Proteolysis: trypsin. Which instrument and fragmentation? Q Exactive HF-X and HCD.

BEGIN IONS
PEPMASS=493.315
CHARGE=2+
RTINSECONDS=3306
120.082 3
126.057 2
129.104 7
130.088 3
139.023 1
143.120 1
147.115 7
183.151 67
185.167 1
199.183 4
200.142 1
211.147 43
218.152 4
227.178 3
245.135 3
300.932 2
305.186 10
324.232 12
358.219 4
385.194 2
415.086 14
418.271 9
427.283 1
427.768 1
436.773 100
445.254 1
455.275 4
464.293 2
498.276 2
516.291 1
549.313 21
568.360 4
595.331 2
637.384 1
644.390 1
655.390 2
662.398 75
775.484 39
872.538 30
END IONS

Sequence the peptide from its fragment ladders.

Precursor m/z 493.315 at 2+ works out to 984.615 Da neutral mass.

The y series is read from the C-terminus and starts from water plus a proton (19.018):
y1 147.115: +128.097 = K
y2 218.152: +71.037 = A
y3 305.186: +87.034 = S
y4 418.271: +113.085 = L/I
y5 549.313: +131.042 = M
y6 662.398: +113.085 = L/I
y7 775.484: +113.086 = L/I
y8 872.538: +97.054 = P
From: last y ion; to: whole peptide (MH+); difference: 113.08 = L/I

We read the b series from the N-terminus, starting from a proton (1.007):
b2 211.147: +210.140 = a mass that would fit L/I + P
b3 324.232: +113.085 = L/I
b5 568.360: +244.128 = a mass that would fit F + P, or L/I + M

Assigned peptide IPILMLSAK, theoretical mass 984.604 Da. The mass differences alone cannot distinguish L from I.

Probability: 0.99
Peak labels:
| m/z | ion |
|---|---|
| 129.104 | y1-H2O |
| 130.088 | y1-NH3 |
| 147.115 | y1 |
| 183.151 | a2 |
| 199.183 | internal IL-CO |
| 200.142 | y2-H2O |
| 211.147 | b2 |
| 218.152 | y2 |
| 227.178 | internal IL |
| 245.135 | internal LM |
| 305.186 | y3 |
| 324.232 | b3 |
| 358.219 | internal ILM |
| 418.271 | y4 |
| 427.768 | y8-H2O^2+ |
| 436.773 | y8^2+ |
| 445.254 | internal LMLS |
| 455.275 | internal PILM |
| 549.313 | y5 |
| 568.360 | b5 |
| 644.390 | y6-H2O |
| 655.390 | internal PILMLS |
| 662.398 | y6 |
| 775.484 | y7 |
| 872.538 | y8 |